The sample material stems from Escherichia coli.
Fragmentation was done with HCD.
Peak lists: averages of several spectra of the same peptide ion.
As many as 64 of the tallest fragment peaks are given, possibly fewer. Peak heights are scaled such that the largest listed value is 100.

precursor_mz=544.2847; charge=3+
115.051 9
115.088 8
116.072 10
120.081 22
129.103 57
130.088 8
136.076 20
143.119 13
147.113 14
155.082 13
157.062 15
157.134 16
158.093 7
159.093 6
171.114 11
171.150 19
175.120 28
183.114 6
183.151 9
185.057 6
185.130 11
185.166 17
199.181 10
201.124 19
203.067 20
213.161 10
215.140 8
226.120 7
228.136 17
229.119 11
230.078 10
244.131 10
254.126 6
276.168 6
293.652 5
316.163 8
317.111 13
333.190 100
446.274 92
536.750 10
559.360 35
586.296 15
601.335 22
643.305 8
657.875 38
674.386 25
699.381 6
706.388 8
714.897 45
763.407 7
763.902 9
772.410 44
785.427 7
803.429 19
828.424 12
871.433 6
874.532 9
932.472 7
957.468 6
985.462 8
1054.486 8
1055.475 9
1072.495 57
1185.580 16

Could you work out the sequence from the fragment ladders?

Precursor m/z 544.2847 at 3+ works out to 1629.832 Da neutral mass.

y ions: C-terminus first, starting mass water plus a proton (19.018):
y1 175.120: +156.102 = R
y2 276.168: +101.048 = T
y3 333.190: +57.022 = G
y4 446.274: +113.084 = L/I
y5 559.360: +113.086 = L/I
y6 674.386: +115.026 = D
y7 803.429: +129.043 = E
y8 932.472: +129.043 = E
The whole peptide (MH+) lies 698.37 above the last y ion, matching a stretch that the mass alone does not identify

The b series goes from the N-terminus, and its starting value is a proton (1.007):
b2 203.067: +202.060 = a gap that may be A + M, or C + V, or D + S (this step gives no order)
b3 317.111: +114.044 = N
b5 586.296: +269.185 = a gap that may be L/I + R (this step gives no order)
b6 699.381: +113.085 = L/I
b7 828.424: +129.043 = E
b8 957.468: +129.044 = E
b9 1072.495: +115.027 = D
b10 1185.580: +113.085 = L/I

These steps get as far as {202.060}N{269.185}LEEDLLGTR, leaving the gaps open. L = Leu or Ile.

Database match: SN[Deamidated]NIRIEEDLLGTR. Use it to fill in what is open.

202.060 = SN[Deamidated] (calculated 202.059)
269.185 = IR (calculated 269.185)
Peptide mass: 1629.832 Da (calculated).

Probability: 99%
Annotated peaks: y1 = 175.120 | y2 = 276.168 | y3 = 333.190 | y4 = 446.274 | y5 = 559.360 | y6 = 674.386 | y7 = 803.429 | y8 = 932.472 | y10 2+ = 601.335 | y11 2+ = 657.875 | y12 2+ = 714.897 | y13 2+ = 772.410 | b2 = 203.067 | b3 = 317.111 | b5 = 586.296 | b5 2+ = 293.652 | b6 = 699.381 | b7 = 828.424 | b8 = 957.468 | b9 = 1072.495 | b9 2+ = 536.750 | b10 = 1185.580 | y1-NH3 = 158.093 | y3-NH3 = 316.163 | y12-NH3 2+ = 706.388 | y13-H2O 2+ = 763.407 | y13-NH3 2+ = 763.902 | b2-H2O = 185.057 | b9-H2O = 1054.486 | b9-NH3 = 1055.475 | int. LG-CO = 143.119 | int. LG = 171.114 | int. DL-CO = 201.124 | int. NI = 228.136 | int. DL = 229.119 | int. N[Deamidated]N = 230.078